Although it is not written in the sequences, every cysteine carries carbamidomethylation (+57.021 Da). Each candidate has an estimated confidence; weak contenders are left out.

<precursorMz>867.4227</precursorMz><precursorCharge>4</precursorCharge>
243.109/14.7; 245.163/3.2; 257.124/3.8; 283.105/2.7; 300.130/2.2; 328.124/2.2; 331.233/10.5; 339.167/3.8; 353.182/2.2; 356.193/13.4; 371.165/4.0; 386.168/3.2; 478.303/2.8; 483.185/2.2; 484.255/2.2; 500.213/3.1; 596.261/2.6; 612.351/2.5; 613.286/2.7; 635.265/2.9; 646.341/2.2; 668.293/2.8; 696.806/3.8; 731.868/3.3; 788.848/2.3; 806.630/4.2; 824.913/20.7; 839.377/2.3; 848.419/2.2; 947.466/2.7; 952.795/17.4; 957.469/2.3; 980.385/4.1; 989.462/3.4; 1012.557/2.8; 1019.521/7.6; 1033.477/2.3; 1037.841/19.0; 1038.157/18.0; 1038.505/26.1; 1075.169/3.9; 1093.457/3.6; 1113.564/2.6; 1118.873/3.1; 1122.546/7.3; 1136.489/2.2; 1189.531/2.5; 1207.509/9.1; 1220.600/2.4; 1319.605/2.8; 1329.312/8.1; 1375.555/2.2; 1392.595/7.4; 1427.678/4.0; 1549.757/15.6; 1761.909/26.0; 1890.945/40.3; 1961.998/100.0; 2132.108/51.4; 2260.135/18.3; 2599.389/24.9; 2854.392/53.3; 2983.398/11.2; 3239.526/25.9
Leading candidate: INQGAEPSETSAQGIAEIVSGDRDAEVNQFLAK with a sodium ion in place of a proton (+21.982 Da) (unlocalised)
Estimated confidence: 90%
Protein: Short chain dehydrogenase (BJF96_g10302, A0AA45AH17) | Protein positions: 214-246 | Protein's organism: Verticillium dahliae | Observed mass: 3465.662 Da
Marked peaks:
internal NQ: 243.109
internal QGA: 257.124
internal NQG: 300.130
y3: 331.233
b3-NH3: 339.167
b3: 356.193
internal NQGA: 371.165
internal QGAE: 386.168
y4: 478.303
b5: 484.255
b6-NH3: 596.261
b6: 613.286
y13 2+: 731.868
y15 2+: 824.913
y30 3+: 1037.841
b11: 1136.489
b12-H2O: 1189.531
b12: 1207.509
b14-NH3: 1375.555
b14: 1392.595
y27 2+: 1427.678
y14: 1549.757
y16: 1761.909
y17: 1890.945
y18: 1961.998
y20: 2132.108
y21: 2260.135
y27: 2854.392
y28: 2983.398
y31: 3239.526

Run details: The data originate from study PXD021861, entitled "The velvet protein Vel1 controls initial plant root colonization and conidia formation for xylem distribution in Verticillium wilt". In terms of species, the sample is from Verticillium dahliae JR2. Sample details: strain: JR2; material: mycelium; medium: potato dextrose medium; time: 72 h growth; extract: GFP-Trap affinity pull-down. Cleavage enzyme: trypsin. Instrument: Q Exactive HF. Multiply charged fragments may be listed at their singly charged m/z, since the data were charge-deconvoluted.